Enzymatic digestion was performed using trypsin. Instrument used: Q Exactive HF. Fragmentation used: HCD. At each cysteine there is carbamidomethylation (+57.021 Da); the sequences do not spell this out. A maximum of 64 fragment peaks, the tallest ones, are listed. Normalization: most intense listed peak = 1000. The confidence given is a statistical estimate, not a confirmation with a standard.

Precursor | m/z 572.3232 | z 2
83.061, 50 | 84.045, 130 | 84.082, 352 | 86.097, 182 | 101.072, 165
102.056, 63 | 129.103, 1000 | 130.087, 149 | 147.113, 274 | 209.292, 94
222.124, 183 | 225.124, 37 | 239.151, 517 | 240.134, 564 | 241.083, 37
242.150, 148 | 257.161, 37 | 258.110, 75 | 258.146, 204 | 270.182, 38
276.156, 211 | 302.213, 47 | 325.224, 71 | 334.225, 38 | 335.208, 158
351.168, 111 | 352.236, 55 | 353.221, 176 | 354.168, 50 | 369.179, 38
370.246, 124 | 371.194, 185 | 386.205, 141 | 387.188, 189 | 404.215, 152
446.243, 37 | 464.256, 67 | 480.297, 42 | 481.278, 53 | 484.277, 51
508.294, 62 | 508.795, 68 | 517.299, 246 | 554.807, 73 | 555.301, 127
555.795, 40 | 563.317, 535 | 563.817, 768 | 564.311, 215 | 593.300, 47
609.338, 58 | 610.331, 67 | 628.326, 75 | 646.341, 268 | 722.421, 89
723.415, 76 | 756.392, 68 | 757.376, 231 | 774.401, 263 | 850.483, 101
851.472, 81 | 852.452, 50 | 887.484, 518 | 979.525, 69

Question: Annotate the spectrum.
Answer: 147.113 [y(1)]; 276.156 [y(2)]; 404.215 [y(3)]; 517.299 [y(4)]; 646.341 [y(5)]; 774.401 [y(6)]; 887.484 [y(7)]; 508.294 [y(8)^2]; 257.161 [b(2)]; 370.246 [b(3)]; 129.103 [y(1)-H2O]; 130.087 [y(1)-NH3]; 258.146 [y(2)-H2O]; 386.205 [y(3)-H2O]; 387.188 [y(3)-NH3]; 628.326 [y(5)-H2O]; 756.392 [y(6)-H2O]; 757.376 [y(6)-NH3]; 239.151 [b(2)-H2O]; 240.134 [b(2)-NH3]; 352.236 [b(3)-H2O]; 353.221 [b(3)-NH3]; 480.297 [b(4)-H2O]; 481.278 [b(4)-NH3]; 609.338 [b(5)-H2O]; 722.421 [b(6)-H2O]; 850.483 [b(7)-H2O]; 979.525 [b(8)-H2O]; 101.072 [a(1)]; 563.317 [parent-H2O^2]; 242.150 [LQ internal]; 258.110 [QE internal]; 371.194 [LQE internal]; 484.277 [LQEL internal]; 84.045 [imm(E-H2O)]; 84.082 [imm(K-NH3)]; 86.097 [imm(L/I)]; 102.056 [imm(E)]; 508.795 [y(8)^2 13C]

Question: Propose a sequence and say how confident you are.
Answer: QKLQELQEK (confidence 99%)

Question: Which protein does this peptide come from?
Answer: Apolipoprotein A-I (APOA1, A0A452S0P0, Ursus americanus), residues 155 to 163.

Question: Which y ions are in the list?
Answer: y1, y2, y3, y4, y5, y6, y7 and y8.

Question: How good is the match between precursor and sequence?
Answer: Theoretical m/z 572.3220; mass error +2.0 ppm.